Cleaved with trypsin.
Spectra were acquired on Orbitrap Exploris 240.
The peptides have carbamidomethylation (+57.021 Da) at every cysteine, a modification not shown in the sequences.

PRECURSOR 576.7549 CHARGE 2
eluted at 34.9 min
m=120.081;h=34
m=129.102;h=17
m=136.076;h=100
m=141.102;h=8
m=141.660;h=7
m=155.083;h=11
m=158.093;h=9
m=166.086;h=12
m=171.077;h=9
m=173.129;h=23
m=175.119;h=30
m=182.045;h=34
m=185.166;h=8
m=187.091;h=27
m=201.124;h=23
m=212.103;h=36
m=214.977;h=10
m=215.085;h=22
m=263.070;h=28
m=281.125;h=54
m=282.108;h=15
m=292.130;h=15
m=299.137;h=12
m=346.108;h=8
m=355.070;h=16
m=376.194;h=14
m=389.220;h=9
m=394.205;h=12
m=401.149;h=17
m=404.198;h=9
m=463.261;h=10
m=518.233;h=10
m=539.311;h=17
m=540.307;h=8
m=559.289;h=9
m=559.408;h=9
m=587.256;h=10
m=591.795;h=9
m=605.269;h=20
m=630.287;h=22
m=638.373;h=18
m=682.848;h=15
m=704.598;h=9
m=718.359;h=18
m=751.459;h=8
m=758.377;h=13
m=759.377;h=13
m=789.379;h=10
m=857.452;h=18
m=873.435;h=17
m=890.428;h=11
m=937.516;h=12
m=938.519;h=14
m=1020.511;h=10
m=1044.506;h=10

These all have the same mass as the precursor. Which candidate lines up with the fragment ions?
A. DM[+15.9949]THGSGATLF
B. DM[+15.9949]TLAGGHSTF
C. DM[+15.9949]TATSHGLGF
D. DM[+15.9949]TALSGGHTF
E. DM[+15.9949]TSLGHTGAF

D: DM[+15.9949]TALSGGHTF.

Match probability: 0.99
Annotated peaks: 120.081 imm F, 166.086 y1, 263.070 b2, 346.108 b3-H2O, 404.198 y3, 518.233 y5, 587.256 y6-H2O, 605.269 y6, 718.359 y7, 789.379 y8, 890.428 y9